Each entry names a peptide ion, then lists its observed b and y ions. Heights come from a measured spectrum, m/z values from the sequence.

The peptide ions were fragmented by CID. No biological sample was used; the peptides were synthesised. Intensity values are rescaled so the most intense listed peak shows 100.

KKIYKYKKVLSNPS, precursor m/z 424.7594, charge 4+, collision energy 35
129.102 (1) b2^2+
203.103 (11) y2
221.151 (1) b5^3+
257.197 (1) b2
267.176 (1) b4^2+
275.506 (1) b6^3+
317.146 (1) y3
318.204 (1) b7^3+
331.223 (1) b5^2+
345.866 (1) y9^3+
360.902 (3) b8^3+
370.281 (1) b3
372.716 (1) y7^2+
388.564 (2) y10^3+
431.620 (1) b10^3+
436.764 (1) y8^2+
460.631 (2) b11^3+
476.803 (1) b7^2+
480.613 (1) y12^3+
498.645 (100) b12^3+
517.262 (6) y5
518.295 (1) y9^2+
523.312 (1) y13^3+
530.996 (25) b13^3+
533.345 (1) b4
540.850 (1) b8^2+
582.343 (1) y10^2+
590.384 (1) b9^2+
616.330 (1) y6
646.926 (1) b10^2+
661.440 (1) b5
663.874 (1) y11^2+
690.442 (1) b11^2+
744.425 (1) y7
747.464 (1) b12^2+
824.503 (1) b6
952.598 (1) b7
1035.583 (1) y9
1080.693 (1) b8
1163.678 (1) y10

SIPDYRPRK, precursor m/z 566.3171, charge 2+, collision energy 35
201.123 (2) b2
278.688 (1) y4^2+
298.176 (1) b3
303.214 (2) y2
360.219 (100) y5^2+
400.267 (5) y3
413.203 (1) b4
415.214 (1) b7^2+
417.733 (1) y6^2+
466.259 (32) y7^2+
493.264 (9) b8^2+
522.801 (2) y8^2+
556.368 (1) y4
576.266 (1) b5
719.431 (3) y5
732.367 (4) b6
829.420 (1) b7
834.458 (1) y6
931.511 (6) y7
985.521 (1) b8

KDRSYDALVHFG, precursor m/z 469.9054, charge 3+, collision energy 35
200.619 (1) b3^2+
223.108 (11) y2
230.121 (1) y4^2+
244.129 (1) b2
244.135 (1) b4^2+
286.663 (1) y5^2+
322.182 (2) y6^2+
325.666 (1) b5^2+
360.167 (5) y3
383.180 (11) b6^2+
400.230 (1) b3
418.698 (4) b7^2+
459.235 (9) y4
461.227 (100) y8^2+
475.241 (1) b8^2+
487.262 (22) b4
524.775 (6) b9^2+
572.319 (6) y5
582.793 (4) y10^2+
593.304 (51) b10^2+
640.307 (19) y11^2+
643.356 (9) y6
650.326 (1) b5
666.838 (1) b11^2+
758.383 (1) y7
765.353 (1) b6
836.390 (1) b7
921.446 (1) y8
949.474 (1) b8
1008.479 (1) y9
1048.542 (1) b9

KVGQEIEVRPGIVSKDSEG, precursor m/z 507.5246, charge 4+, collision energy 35
143.100 (1) b3^2+
205.082 (1) y2
207.129 (1) b4^2+
228.171 (1) b2
268.122 (1) y5^2+
271.650 (3) b5^2+
285.192 (1) b3
292.114 (1) y3
311.638 (4) y6^2+
328.192 (10) b6^2+
347.201 (1) b9^3+
361.172 (15) y7^2+
379.552 (1) b10^3+
382.203 (1) y11^3+
392.714 (6) b7^2+
398.559 (1) b11^3+
407.141 (2) y4
413.251 (2) b4
436.254 (3) b12^3+
442.248 (2) b8^2+
446.225 (2) y9^2+
458.240 (4) y13^3+
469.277 (44) b13^3+
495.935 (13) y14^3+
498.288 (11) b14^3+
520.298 (2) b9^2+
535.236 (4) y5
540.986 (1) b15^3+
542.293 (20) b5
568.825 (1) b10^2+
572.801 (3) y11^2+
581.635 (1) y16^3+
597.336 (12) b11^2+
600.643 (1) y17^3+
608.339 (3) b17^3+
622.268 (61) y6
622.336 (61) y12^2+
651.353 (1) b18^3+
653.878 (99) b12^2+
655.377 (28) b6
686.857 (100) y13^2+
703.412 (22) b13^2+
721.336 (4) y7
743.399 (6) y14^2+
746.928 (1) b14^2+
784.420 (2) b7
807.920 (1) y15^2+
834.420 (1) y8
868.489 (1) b16^2+
883.488 (1) b8
891.442 (1) y9
900.460 (1) y17^2+
988.495 (1) y10
1136.642 (1) b10

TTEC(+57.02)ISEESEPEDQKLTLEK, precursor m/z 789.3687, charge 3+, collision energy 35
276.155 (1) y2
302.189 (1) y5^2+
332.145 (1) b3
366.237 (1) y6^2+
389.239 (1) y3
430.266 (2) y7^2+
487.779 (1) y8^2+
490.287 (1) y4
492.176 (2) b4
552.301 (1) y9^2+
600.827 (29) y10^2+
603.371 (2) y5
605.260 (4) b5
665.348 (4) y11^2+
692.292 (1) b6
708.864 (14) y12^2+
731.466 (1) y6
773.386 (15) y13^2+
821.335 (1) b7
837.907 (15) y14^2+
859.525 (2) y7
881.423 (100) y15^2+
882.367 (28) b15^2+
937.965 (33) y16^2+
938.909 (12) b16^2+
950.377 (1) b8
974.552 (1) y8
989.433 (1) b17^2+
1017.980 (52) y17^2+
1037.409 (1) b9
1045.975 (1) b18^2+
1082.502 (76) y18^2+
1103.594 (1) y9
1110.497 (1) b19^2+
1133.026 (2) y19^2+
1166.452 (2) b10
1200.647 (6) y10
1263.505 (1) b11
1329.690 (1) y11
1392.547 (1) b12
1416.722 (1) y12
1507.574 (1) b13
1545.764 (1) y13
1674.807 (1) y14
1761.839 (1) y15
1763.728 (1) b15

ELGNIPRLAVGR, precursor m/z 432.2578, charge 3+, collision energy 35
166.108 (1) y3^2+
175.119 (1) y1
201.627 (1) y4^2+
232.140 (3) y2
243.134 (1) b2
258.169 (1) y5^2+
300.155 (1) b3
331.209 (9) y3
336.219 (2) y6^2+
384.746 (100) y7^2+
402.246 (4) y4
414.198 (2) b4
441.288 (31) y8^2+
447.264 (1) b8^2+
498.309 (2) y9^2+
515.330 (2) y5
526.820 (11) y10^2+
527.282 (7) b5
532.317 (1) b10^2+
583.362 (1) y11^2+
624.335 (1) b6
671.431 (1) y6
768.484 (1) y7
780.436 (1) b7

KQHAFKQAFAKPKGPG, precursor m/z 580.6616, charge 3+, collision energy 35
173.092 (5) y2
228.134 (3) y5^2+
230.114 (10) y3
233.132 (1) b4^2+
257.161 (11) b2
292.182 (2) y6^2+
306.666 (1) b5^2+
327.700 (5) y7^2+
358.208 (6) y4
370.714 (8) b6^2+
394.220 (8) b3
401.235 (6) y8^2+
434.743 (15) b7^2+
436.753 (12) y9^2+
455.261 (40) y5
465.257 (22) b4
470.262 (36) b8^2+
500.782 (24) y10^2+
543.796 (65) b9^2+
583.356 (1) y6
612.325 (16) b5
638.364 (23) y12^2+
643.362 (31) b11^2+
654.393 (38) y7
673.883 (39) y13^2+
691.888 (9) b12^2+
740.420 (18) b6
742.412 (100) y14^2+
755.936 (38) b13^2+
784.446 (21) b14^2+
801.462 (34) y8
806.441 (30) y15^2+
868.479 (3) b7
872.499 (30) y9
939.516 (5) b8
1000.557 (5) y10
1086.584 (1) b9
1128.652 (1) y11
1157.621 (2) b10
1275.721 (1) y12
1285.716 (2) b11
1346.758 (1) y13

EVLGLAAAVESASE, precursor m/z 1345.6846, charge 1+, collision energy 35
393.162 (1) y4
399.224 (1) b4
512.308 (1) b5
522.204 (2) y5
583.345 (6) b6
621.273 (2) y6
654.382 (17) b7
692.310 (6) y7
725.419 (60) b8
763.347 (9) y8
824.488 (98) b9
834.384 (10) y9
947.468 (3) y10
953.530 (92) b10
1004.490 (14) y11
1040.562 (53) b11
1111.599 (76) b12
1117.573 (13) y12
1198.631 (100) b13
1216.642 (8) y13

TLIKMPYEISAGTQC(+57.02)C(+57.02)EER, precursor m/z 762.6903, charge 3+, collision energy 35
215.139 (1) b2
217.106 (1) y3^2+
294.183 (1) b5^2+
297.121 (1) y4^2+
304.162 (4) y2
328.223 (5) b3
377.136 (2) y5^2+
424.241 (1) b7^2+
433.204 (4) y3
441.166 (3) y6^2+
456.318 (3) b4
488.762 (5) b8^2+
491.689 (6) y7^2+
520.200 (8) y8^2+
545.304 (7) b9^2+
555.719 (9) y9^2+
587.359 (7) b5
588.820 (12) b10^2+
593.235 (10) y4
599.235 (11) y10^2+
624.339 (6) b11^2+
652.850 (17) b12^2+
655.777 (3) y11^2+
684.411 (7) b6
703.373 (17) b13^2+
720.298 (9) y12^2+
753.265 (100) y5
767.403 (2) b14^2+
801.830 (3) y13^2+
847.418 (13) b15^2+
847.475 (13) b7
850.356 (4) y14^2+
881.324 (16) y6
927.433 (6) b16^2+
976.517 (15) b8
982.372 (13) y7
1036.466 (4) y17^2+
1039.393 (21) y8
1056.476 (19) b18^2+
1089.601 (10) b9
1110.430 (4) y9
1176.633 (7) b10
1197.462 (4) y10
1247.670 (10) b11
1304.692 (2) b12
1310.546 (1) y11
1405.740 (1) b13

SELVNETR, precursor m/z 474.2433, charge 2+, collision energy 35
175.119 (3) y1
217.082 (51) b2
260.130 (1) y4^2+
276.167 (15) y2
309.664 (1) y5^2+
330.166 (41) b3
366.206 (22) y6^2+
405.209 (10) y3
429.234 (34) b4
430.727 (9) y7^2+
519.252 (81) y4
543.277 (4) b5
618.321 (66) y5
672.320 (7) b6
731.405 (100) y6
773.368 (2) b7
860.447 (1) y7

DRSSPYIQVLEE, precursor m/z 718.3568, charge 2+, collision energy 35
272.135 (1) b2
277.103 (7) y2
359.167 (1) b3
390.187 (10) y3
410.203 (1) b7^2+
446.199 (8) b4
474.233 (3) b8^2+
489.255 (9) y4
523.767 (27) b9^2+
543.252 (1) b5
580.309 (19) b10^2+
617.314 (24) y5
644.830 (100) b11^2+
660.843 (1) y11^2+
706.315 (6) b6
730.398 (3) y6
819.400 (40) b7
893.461 (1) y7
947.458 (25) b8
990.514 (9) y8
1046.526 (38) b9
1077.546 (1) y9
1159.611 (38) b10
1164.578 (1) y10
1288.653 (4) b11